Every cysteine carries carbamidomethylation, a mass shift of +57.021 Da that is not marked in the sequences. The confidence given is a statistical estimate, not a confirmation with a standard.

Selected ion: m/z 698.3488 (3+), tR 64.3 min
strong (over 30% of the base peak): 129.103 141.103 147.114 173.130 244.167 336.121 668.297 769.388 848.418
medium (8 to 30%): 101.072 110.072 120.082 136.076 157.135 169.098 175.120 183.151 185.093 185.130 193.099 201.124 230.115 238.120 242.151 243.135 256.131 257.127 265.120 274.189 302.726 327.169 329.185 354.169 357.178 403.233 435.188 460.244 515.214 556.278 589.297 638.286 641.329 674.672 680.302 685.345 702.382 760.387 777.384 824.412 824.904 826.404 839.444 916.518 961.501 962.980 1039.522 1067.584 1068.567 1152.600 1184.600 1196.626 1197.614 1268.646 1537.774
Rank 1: APSATQPATAETQHIADQ[+0.9840]VR
Confidence: 99%
Elemental formula: C87H141N27O33; Calculated mass: 2092.0185 Da; Share of listed intensity explained: 40%; Backbone bonds with an ion: 13 of 19; Species: Homo sapiens; Observed mass: 2092.025 Da
Peak annotations: 101.072 (Q immonium), 110.072 (H immonium), 141.103 (a2), 169.098 (b2), 175.120 (y1), 238.120 (b3-H2O), 256.131 (b3), 274.189 (y2), 327.169 (b4), 357.178 (internal PSAT), 403.233 (y3), 556.278 (b6), 589.297 (y5), 674.672 (y19^3+), 685.345 (y12^2+), 702.382 (y6), 760.387 (y14-H2O^2+), 769.388 (y14^2+), 824.412 (y15-H2O^2+), 824.904 (y15-NH3^2+), 839.444 (y7), 962.980 (y18^2+), 1268.646 (y11), 1537.774 (y14)

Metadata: Material from Homo sapiens was analysed. The sample: material: saliva; clinical group: healthy. The fragmentation method was HCD.